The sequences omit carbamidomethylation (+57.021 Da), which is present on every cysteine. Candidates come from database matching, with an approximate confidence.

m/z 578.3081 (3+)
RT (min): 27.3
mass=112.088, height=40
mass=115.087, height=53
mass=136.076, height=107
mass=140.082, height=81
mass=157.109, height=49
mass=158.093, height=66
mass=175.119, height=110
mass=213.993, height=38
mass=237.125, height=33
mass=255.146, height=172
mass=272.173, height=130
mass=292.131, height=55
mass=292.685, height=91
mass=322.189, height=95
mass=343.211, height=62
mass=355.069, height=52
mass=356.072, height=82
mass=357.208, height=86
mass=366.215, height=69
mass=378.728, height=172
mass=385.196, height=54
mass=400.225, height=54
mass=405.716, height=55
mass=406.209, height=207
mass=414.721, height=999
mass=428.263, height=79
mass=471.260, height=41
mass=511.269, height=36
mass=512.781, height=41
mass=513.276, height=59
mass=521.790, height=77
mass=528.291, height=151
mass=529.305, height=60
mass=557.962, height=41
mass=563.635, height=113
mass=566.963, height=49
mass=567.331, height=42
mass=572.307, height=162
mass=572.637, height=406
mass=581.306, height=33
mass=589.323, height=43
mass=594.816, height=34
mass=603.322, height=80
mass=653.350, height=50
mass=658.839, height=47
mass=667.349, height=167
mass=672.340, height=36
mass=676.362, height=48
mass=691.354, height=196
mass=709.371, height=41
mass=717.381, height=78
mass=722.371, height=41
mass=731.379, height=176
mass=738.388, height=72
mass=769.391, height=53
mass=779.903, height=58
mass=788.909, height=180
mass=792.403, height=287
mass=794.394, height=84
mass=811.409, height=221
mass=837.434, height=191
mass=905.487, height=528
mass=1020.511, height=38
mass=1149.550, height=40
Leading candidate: RTGIREDITYQQPR - firm, 99%
PTMs: none
Molecular formula: C73H121N25O24
Monoisotopic mass: 1731.9016 Da
Share of listed intensity explained: 74%
Cleavages seen: 13 of 13
From protein: Alpha-ketoglutarate-dependent dioxygenase alkB homolog 3 (ALKBH3, Q96Q83)
Taxon: Homo sapiens
Residues whose order the peaks leave open: none
Fragment ions:
112.09	immonium R-NH3
136.08	immonium Y
157.11	y1-H2O+
158.09	b3++
175.12	y1+
255.15	y2-NH3+
272.17	y2+
292.13	int YQ
292.69	b5++
357.21	b6++
405.72	b7-H2O++
406.21	b7-NH3++
414.72	b7++
428.26	b4+
471.26	b8++
511.27	y4-NH3+
512.78	b9-H2O++
513.28	b9-NH3++
521.79	b9++
528.29	y4+
572.31	parent-H2O+++
572.64	parent-NH3+++
603.32	b10++
658.84	b11-NH3++
667.35	b11++
691.35	y5+
722.37	b12-H2O++
731.38	b12++
738.39	y12++
779.90	b13++
788.91	y13++
792.40	y6+
811.41	b7-NH3+
905.49	y7+
1020.51	y8+
1149.55	y9+

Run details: The sample was taken from Homo sapiens. The spectra were recorded with HCD fragmentation.